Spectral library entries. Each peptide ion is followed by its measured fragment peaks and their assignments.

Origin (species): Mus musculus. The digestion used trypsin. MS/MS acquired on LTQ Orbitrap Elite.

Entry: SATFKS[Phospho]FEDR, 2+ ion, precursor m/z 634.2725
• 110.072, 0.04
• 110.344, 0.04
• 113.787, 0.03
• 113.974, 0.03
• 114.849, 0.03
• 115.838, 0.03
• 120.081, 0.06 = F immonium
• 124.358, 0.04
• 129.102, 0.33
• 131.082, 0.08 = a2
• 132.061, 0.04
• 132.263, 0.04
• 133.454, 0.03
• 135.593, 0.04
• 136.062, 0.05
• 140.035, 0.05
• 143.982, 0.04
• 152.229, 0.04
• 159.077, 0.17 = b2
• 162.592, 0.04
• 167.082, 0.04
• 175.119, 0.28 = y1
• 178.256, 0.22
• 187.564, 0.05
• 201.124, 0.07
• 221.129, 0.09
• 227.066, 0.09
• 242.114, 0.17 = b3-H2O
• 260.124, 0.19 = b3
• 276.171, 0.09 = internal-FK
• 278.570, 0.06
• 290.146, 0.19 = y2
• 291.963, 0.05
• 356.671, 0.05
• 382.190, 0.07 = y6-H3PO4++
• 413.462, 0.06
• 431.179, 0.10 = y6++
• 455.725, 0.07 = y7-H3PO4++
• 481.171, 0.06
• 501.036, 0.06
• 504.714, 0.09 = y7++
• 506.250, 0.15 = y8-H3PO4++
• 529.669, 0.05
• 555.235, 0.08 = y8++
• 566.258, 0.14 = y4
• 576.278, 0.09
• 584.788, 0.19
• 585.259, 0.08
• 585.283, 1.00 = parent-H3PO4++
• 586.303, 0.07
• 594.289, 0.09
• 613.041, 0.07
• 625.268, 0.10 = parent-H2O++
• 625.749, 0.06
• 683.735, 0.05
• 733.256, 0.16 = y5
• 743.605, 0.06
• 763.373, 0.23 = y6-H3PO4
• 910.442, 0.14 = y7-H3PO4
• 1011.489, 0.15 = y8-H3PO4
• 1217.315, 0.08
Reliability: 0.99